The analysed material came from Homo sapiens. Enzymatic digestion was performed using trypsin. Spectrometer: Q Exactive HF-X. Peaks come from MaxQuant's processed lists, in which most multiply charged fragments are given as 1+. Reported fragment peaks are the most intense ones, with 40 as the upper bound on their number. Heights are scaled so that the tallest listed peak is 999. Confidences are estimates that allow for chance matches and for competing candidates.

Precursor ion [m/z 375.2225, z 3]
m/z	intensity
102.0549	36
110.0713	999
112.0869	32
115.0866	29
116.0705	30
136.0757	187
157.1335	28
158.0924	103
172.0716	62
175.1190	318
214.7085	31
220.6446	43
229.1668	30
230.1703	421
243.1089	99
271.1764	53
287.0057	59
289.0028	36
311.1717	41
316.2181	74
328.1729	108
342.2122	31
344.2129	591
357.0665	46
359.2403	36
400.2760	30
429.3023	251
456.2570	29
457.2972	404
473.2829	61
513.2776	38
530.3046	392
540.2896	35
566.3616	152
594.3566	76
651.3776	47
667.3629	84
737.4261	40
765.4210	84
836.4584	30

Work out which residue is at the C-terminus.
Arginine, symbol R.

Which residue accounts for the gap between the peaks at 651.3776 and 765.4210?
The match is asparagine (N): gap 114.0434, residue mass 114.0429.

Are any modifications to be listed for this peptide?
Yes. Modification list: a TMT 6/10/11-plex tag on the N-terminus.

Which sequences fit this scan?
(+229.16)-NIHGNALR (confidence 99%)

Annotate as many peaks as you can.
110.0713 → imm H
112.0869 → imm R-NH3
158.0924 → y1-NH3
172.0716 → int. GN
175.1190 → y1
230.1703 → whole tag
243.1089 → int. GNA
271.1764 → y2-NH3
316.2181 → a1
342.2122 → y3-NH3
344.2129 → b1
359.2403 → y3
429.3023 → a2
456.2570 → y4-NH3
457.2972 → b2
473.2829 → y4
513.2776 → y5-NH3
530.3046 → y5
566.3616 → a3
594.3566 → b3
651.3776 → b4
667.3629 → y6
737.4261 → a5
765.4210 → b5
836.4584 → b6